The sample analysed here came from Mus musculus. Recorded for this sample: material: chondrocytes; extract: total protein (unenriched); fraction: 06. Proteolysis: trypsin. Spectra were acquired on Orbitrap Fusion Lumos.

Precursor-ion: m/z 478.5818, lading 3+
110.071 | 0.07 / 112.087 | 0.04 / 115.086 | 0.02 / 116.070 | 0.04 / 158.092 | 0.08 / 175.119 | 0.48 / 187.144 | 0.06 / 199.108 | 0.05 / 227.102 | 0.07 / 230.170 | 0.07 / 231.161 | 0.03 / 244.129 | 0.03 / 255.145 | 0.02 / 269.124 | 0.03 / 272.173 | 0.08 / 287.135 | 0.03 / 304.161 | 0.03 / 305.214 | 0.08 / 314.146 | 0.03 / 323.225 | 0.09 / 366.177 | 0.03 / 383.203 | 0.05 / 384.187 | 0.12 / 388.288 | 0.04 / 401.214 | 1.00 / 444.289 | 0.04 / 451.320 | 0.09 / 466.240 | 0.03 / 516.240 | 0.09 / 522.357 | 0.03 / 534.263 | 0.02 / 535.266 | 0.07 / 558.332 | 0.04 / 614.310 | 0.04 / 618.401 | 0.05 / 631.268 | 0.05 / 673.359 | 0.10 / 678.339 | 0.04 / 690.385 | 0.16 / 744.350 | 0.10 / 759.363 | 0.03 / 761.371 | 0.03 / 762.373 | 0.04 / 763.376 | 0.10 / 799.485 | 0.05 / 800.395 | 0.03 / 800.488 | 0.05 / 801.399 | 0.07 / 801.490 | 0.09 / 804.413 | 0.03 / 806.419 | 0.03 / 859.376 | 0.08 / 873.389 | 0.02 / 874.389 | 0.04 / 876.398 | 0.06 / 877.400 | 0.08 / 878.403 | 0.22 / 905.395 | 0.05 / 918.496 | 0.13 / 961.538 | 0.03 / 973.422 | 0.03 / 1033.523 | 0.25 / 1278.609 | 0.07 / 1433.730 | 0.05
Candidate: [TMTpro]-RNDLDDPER
Estimated confidence: almost certain
Molecular formula: C52[13C]7H97N17[15N]2O22
Calculated mass: 1432.7231 Da
Matched intensity: 59%
Bonds covered: 8 of 8
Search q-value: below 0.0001
Taxon: Mus musculus
Order taken from the database: none
Matched peaks:
110.071 | 0.07 (?) / 112.087 | 0.04 (Imm-R-NH3) / 115.086 | 0.02 (?) / 116.070 | 0.04 (?) / 158.092 | 0.08 (y1-NH3) / 175.119 | 0.48 (y1) / 187.144 | 0.06 (?) / 199.108 | 0.05 (PE-CO internal) / 227.102 | 0.07 (PE internal) / 230.170 | 0.07 (?) / 231.161 | 0.03 (b1²⁺) / 244.129 | 0.03 (?) / 255.145 | 0.02 (?) / 269.124 | 0.03 (?) / 272.173 | 0.08 (?) / 287.135 | 0.03 (y2-NH3) / 304.161 | 0.03 (y2) / 305.214 | 0.08 (cleaved tag) / 314.146 | 0.03 (?) / 323.225 | 0.09 (?) / 366.177 | 0.03 (?) / 383.203 | 0.05 (y3-H2O) / 384.187 | 0.12 (y3-NH3) / 388.288 | 0.04 (?) / 401.214 | 1.00 (y3) / 444.289 | 0.04 (?) / 451.320 | 0.09 (?) / 466.240 | 0.03 (?) / 516.240 | 0.09 (y4) / 522.357 | 0.03 (?) / 534.263 | 0.02 (?) / 535.266 | 0.07 (?) / 558.332 | 0.04 (b2-NH3) / 614.310 | 0.04 (?) / 618.401 | 0.05 (?) / 631.268 | 0.05 (y5) / 673.359 | 0.10 (b3-NH3) / 678.339 | 0.04 (?) / 690.385 | 0.16 (b3) / 744.350 | 0.10 (y6) / 759.363 | 0.03 (?) / 761.371 | 0.03 (?) / 762.373 | 0.04 (?) / 763.376 | 0.10 (?) / 799.485 | 0.05 (?) / 800.395 | 0.03 (?) / 800.488 | 0.05 (?) / 801.399 | 0.07 (?) / 801.490 | 0.09 (?) / 804.413 | 0.03 (?) / 806.419 | 0.03 (?) / 859.376 | 0.08 (y7) / 873.389 | 0.02 (?) / 874.389 | 0.04 (?) / 876.398 | 0.06 (?) / 877.400 | 0.08 (?) / 878.403 | 0.22 (?) / 905.395 | 0.05 (?) / 918.496 | 0.13 (b5) / 961.538 | 0.03 (?) / 973.422 | 0.03 (y8) / 1033.523 | 0.25 (b6) / 1278.609 | 0.07 (?) / 1433.730 | 0.05 (precursor)